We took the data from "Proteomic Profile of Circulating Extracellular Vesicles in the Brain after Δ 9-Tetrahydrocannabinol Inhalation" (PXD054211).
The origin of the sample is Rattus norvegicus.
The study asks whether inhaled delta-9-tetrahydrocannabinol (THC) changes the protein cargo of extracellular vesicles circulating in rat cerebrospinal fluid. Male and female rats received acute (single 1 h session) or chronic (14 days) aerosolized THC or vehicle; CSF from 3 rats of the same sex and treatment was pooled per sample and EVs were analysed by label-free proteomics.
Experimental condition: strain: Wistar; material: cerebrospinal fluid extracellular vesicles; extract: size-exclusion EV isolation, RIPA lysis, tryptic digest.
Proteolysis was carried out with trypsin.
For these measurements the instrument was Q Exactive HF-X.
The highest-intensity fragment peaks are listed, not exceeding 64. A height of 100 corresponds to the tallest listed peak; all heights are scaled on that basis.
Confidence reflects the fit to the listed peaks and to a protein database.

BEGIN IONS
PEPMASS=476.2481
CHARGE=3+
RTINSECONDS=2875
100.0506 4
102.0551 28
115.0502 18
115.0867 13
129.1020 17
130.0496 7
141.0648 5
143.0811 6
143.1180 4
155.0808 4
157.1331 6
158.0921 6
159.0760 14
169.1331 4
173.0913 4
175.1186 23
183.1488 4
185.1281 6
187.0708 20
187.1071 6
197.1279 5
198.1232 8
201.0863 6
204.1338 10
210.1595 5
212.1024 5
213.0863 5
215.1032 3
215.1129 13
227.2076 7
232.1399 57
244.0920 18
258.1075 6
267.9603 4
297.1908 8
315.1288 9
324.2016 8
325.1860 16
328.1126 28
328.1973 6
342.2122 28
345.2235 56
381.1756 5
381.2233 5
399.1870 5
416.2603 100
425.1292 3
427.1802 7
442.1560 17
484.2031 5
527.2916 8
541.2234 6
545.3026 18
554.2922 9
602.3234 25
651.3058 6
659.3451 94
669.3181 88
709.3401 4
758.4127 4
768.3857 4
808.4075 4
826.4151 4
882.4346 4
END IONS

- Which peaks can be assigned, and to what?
  102.06 [Imm-E]; 115.05 [internal GG]; 157.13 [internal AL-CO]; 158.09 [y1-NH3]; 159.08 [internal GE-CO]; 173.09 [internal EA-CO]; 175.12 [y1]; 185.13 [internal AL]; 187.07 [internal GE]; 187.11 [internal DV-CO]; 201.09 [internal EA]; 210.16 [b2-H2O]; 212.10 [internal NP]; 213.09 [internal PD]; 215.10 [internal DV]; 215.11 [y2-NH3]; 232.14 [y2]; 244.09 [internal GGE]; 258.11 [internal GEA]; 315.13 [internal GGEA]; 324.20 [b3-H2O]; 325.19 [b3-NH3]; 328.11 [internal PDD]; 328.20 [y3-NH3]; 342.21 [b3]; 345.22 [y3]; 416.26 [y4]; 427.18 [internal PDDV]; 442.16 [internal NPDD]; 484.20 [internal PDDVG]; 527.29 [y5-H2O]; 541.22 [internal PDDVGG]; 545.30 [y5]; 554.29 [b5]; 602.32 [y6]; 651.31 [b6-H2O]; 659.35 [y7]; 669.32 [b6]; 758.41 [y8]; 768.39 [b7]; 882.43 [b9]

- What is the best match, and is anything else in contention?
  KVNPDDVGGEALGR
Conf.: very high

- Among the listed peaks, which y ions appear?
  y1, y2, y3, y4, y5, y6, y7 and y8.

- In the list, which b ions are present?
  b3, b5, b6, b7 and b9.

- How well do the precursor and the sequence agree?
  Error +0.9 ppm vs. calculated m/z 476.2477.